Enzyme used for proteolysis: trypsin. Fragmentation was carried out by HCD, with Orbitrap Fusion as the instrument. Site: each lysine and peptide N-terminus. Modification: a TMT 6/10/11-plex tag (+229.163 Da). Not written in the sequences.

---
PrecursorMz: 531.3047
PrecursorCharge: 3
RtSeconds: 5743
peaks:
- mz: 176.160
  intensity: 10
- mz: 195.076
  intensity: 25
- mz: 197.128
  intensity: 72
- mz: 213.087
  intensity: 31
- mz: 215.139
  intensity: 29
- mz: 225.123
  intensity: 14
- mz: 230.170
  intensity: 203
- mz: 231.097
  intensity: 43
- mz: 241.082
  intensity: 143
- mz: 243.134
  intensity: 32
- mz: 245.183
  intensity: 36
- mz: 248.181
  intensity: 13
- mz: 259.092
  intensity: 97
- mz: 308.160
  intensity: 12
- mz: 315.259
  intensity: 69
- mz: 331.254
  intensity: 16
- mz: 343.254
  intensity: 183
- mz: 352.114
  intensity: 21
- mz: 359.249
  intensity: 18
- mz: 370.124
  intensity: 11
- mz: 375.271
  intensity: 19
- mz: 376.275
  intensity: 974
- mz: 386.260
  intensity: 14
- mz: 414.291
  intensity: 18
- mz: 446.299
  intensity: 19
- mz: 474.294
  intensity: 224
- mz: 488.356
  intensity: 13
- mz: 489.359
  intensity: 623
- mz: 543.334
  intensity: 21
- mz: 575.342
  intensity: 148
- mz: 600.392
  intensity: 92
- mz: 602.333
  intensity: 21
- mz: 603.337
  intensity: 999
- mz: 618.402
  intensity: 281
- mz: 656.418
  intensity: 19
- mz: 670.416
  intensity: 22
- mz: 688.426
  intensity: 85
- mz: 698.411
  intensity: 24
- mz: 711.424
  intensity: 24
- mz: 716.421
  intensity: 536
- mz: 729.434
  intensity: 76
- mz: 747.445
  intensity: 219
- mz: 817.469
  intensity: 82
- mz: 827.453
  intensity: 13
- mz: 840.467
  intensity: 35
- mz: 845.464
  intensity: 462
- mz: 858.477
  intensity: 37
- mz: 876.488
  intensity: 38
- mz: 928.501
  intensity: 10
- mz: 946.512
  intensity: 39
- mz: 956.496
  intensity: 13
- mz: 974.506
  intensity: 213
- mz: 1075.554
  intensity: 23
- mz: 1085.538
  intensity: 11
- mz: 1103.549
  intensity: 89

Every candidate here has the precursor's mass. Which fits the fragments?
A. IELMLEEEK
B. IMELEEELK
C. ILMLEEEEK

Final answer: B, IMELEEELK.

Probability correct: 99%
Assigned peaks: 215.14 internal EL-CO | 225.12 internal EL-H2O | 230.17 intact tag | 231.10 internal EE-CO | 241.08 internal EE-H2O | 243.13 internal EL | 245.18 y2 2+ | 259.09 internal EE | 315.26 a1 | 343.25 b1 | 359.25 y1-NH3 | 376.28 y1 | 446.30 a2 | 474.29 b2 | 489.36 y2 | 575.34 a3 | 600.39 y3-H2O | 603.34 b3 | 618.40 y3 | 688.43 a4 | 698.41 b4-H2O | 716.42 b4 | 729.43 y4-H2O | 747.45 y4 | 817.47 a5 | 827.45 b5-H2O | 845.46 b5 | 858.48 y5-H2O | 876.49 y5 | 946.51 a6 | 956.50 b6-H2O | 974.51 b6 | 1075.55 a7 | 1085.54 b7-H2O | 1103.55 b7